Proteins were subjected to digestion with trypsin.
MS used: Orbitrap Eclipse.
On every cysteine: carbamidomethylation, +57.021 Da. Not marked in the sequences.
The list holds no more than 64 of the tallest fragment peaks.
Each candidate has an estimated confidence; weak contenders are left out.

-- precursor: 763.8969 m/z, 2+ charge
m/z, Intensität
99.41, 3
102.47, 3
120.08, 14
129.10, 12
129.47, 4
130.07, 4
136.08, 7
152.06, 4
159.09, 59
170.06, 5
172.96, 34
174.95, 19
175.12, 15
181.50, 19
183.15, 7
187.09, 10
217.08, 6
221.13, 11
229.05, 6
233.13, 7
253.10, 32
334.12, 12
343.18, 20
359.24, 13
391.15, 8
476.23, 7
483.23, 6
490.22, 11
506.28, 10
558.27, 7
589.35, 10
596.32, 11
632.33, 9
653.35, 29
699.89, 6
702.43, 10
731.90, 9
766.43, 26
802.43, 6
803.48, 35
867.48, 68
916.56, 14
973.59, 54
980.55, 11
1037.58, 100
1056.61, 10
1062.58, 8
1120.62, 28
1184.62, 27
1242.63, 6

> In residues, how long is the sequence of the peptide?
Peptide length = 13 residues.

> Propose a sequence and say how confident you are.
GVWM(+15.99)GLTLFM(+15.99)ALR
Confidence in the match: 0.99

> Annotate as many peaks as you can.
120.08	imm F
129.10	a2+
159.09	imm W
175.12	y1+
334.12	internal WM(+15.99)
343.18	b3+
359.24	y3+
391.15	internal WM(+15.99)G
490.22	b4+
506.28	y4+
589.35	y5-CH4SO+
596.32	b6-CH4SO+
653.35	y5+
702.43	y6-CH4SO+
731.90	precursor-CH4SO++
766.43	y6+
803.48	y7-CH4SO+
867.48	y7+
916.56	y8-CH4SO+
973.59	y9-CH4SO+
980.55	y8+
1037.58	y9+
1120.62	y10-CH4SO+
1184.62	y10+

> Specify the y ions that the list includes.
y1, y3, y4, y5, y6, y7, y8, y9 and y10.

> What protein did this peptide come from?
Protein DETOXIFICATION (KIW84_020029, A0A9D4Y6A6, Pisum sativum), residues 557 to 569.